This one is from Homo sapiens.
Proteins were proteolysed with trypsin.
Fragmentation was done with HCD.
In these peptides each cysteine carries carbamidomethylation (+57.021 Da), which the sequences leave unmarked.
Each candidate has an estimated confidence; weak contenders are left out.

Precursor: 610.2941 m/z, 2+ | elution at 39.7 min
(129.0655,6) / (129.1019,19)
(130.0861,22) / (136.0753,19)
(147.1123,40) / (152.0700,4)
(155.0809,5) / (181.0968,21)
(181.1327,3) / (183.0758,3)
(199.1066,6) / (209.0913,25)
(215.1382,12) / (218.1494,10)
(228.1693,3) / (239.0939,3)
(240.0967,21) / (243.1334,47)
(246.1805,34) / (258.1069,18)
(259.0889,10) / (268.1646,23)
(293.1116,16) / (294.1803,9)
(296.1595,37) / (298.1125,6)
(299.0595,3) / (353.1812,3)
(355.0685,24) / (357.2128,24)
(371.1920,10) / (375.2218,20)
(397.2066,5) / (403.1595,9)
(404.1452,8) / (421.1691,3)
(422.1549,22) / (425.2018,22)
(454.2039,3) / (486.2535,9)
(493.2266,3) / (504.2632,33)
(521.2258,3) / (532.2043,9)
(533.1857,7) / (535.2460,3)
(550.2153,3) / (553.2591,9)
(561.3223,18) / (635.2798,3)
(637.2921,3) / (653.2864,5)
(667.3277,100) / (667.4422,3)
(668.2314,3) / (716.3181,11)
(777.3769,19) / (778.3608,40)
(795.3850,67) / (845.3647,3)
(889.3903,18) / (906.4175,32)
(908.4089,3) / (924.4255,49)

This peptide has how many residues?
Peptide length = 10 residues.

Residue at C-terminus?
Residue: lysine (K).

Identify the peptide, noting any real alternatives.
[-17.0265]-QALEQYEEVK
ID confidence: 0.99
Could also be: none

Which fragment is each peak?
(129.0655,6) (?) / (129.1019,19) (y1-18)
(130.0861,22) (y1-17) / (136.0753,19) (imm. Y)
(147.1123,40) (y1) / (152.0700,4) (?)
(155.0809,5) (a2) / (181.0968,21) (?)
(181.1327,3) (?) / (183.0758,3) (b2)
(199.1066,6) (?) / (209.0913,25) (?)
(215.1382,12) (internal LE-28) / (218.1494,10) (?)
(228.1693,3) (y2-18) / (239.0939,3) (?)
(240.0967,21) (internal EQ-18) / (243.1334,47) (internal LE)
(246.1805,34) (y2) / (258.1069,18) (internal EQ)
(259.0889,10) (?) / (268.1646,23) (a3)
(293.1116,16) (internal YE) / (294.1803,9) (?)
(296.1595,37) (b3) / (298.1125,6) (?)
(299.0595,3) (?) / (353.1812,3) (internal LEQ-18)
(355.0685,24) (?) / (357.2128,24) (y3-18)
(371.1920,10) (internal LEQ) / (375.2218,20) (y3)
(397.2066,5) (a4) / (403.1595,9) (internal EQY-18)
(404.1452,8) (internal YEE-18) / (421.1691,3) (internal EQY)
(422.1549,22) (internal YEE) / (425.2018,22) (b4)
(454.2039,3) (y7-17(2+)) / (486.2535,9) (y4-18)
(493.2266,3) (?) / (504.2632,33) (y4)
(521.2258,3) (internal YEEV) / (532.2043,9) (?)
(533.1857,7) (?) / (535.2460,3) (b5-18)
(550.2153,3) (internal EQYE) / (553.2591,9) (b5)
(561.3223,18) (?) / (635.2798,3) (?)
(637.2921,3) (?) / (653.2864,5) (?)
(667.3277,100) (y5) / (667.4422,3) (?)
(668.2314,3) (?) / (716.3181,11) (b6)
(777.3769,19) (y6-18) / (778.3608,40) (y6-17)
(795.3850,67) (y6) / (845.3647,3) (b7)
(889.3903,18) (?) / (906.4175,32) (y7-18)
(908.4089,3) (?) / (924.4255,49) (y7)

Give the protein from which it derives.
Switch-associated protein 70 (SWAP70, Q9UH65), residues 512 to 521.

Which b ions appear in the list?
b2, b3, b4, b5, b6 and b7.